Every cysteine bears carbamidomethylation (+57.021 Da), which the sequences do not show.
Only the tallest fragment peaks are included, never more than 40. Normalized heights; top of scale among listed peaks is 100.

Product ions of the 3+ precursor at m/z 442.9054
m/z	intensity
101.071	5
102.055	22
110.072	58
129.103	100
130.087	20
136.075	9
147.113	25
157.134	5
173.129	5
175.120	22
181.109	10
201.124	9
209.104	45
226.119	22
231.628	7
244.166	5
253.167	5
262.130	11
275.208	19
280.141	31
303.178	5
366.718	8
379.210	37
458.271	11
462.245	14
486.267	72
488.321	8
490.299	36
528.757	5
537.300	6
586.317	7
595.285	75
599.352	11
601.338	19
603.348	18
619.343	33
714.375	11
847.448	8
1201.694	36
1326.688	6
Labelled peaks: {"147.113": "y1 +K", "275.208": "y2 +K", "490.299": "y4 +TN", "619.343": "y5 +E", "366.718": "y6^2+ +L", "847.448": "y7 +D", "209.104": "b2 +HA", "280.141": "b3 +A", "379.210": "b4 +V", "595.285": "b6 +TD", "129.103": "y1-H2O", "130.087": "y1-NH3", "601.338": "y5-H2O", "586.317": "y11-H2O^2+", "262.130": "b3-H2O", "462.245": "b5-H2O", "231.628": "b5-H2O^2+", "181.109": "a2", "173.129": "int. VT-CO", "201.124": "int. VT", "102.055": "imm(E)", "110.072": "imm(H)"}
Possible peptides:
#1 HAAVTDLETNKK (confidence 0.99)
Mods: none
Formula: C56H95N17O20
Error: +0.3 ppm
Share of listed intensity explained: 70%
Taxon: Trypanosoma brucei
Residues the ladder does not order: H1-A2, T9-N10

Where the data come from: Biological source: Trypanosoma brucei. The sample: material: cells; time: bloodstream form. Cleavage enzyme: trypsin. Spectra from Q Exactive. Fragments with a clear isotope pattern were recalculated as singly charged ions.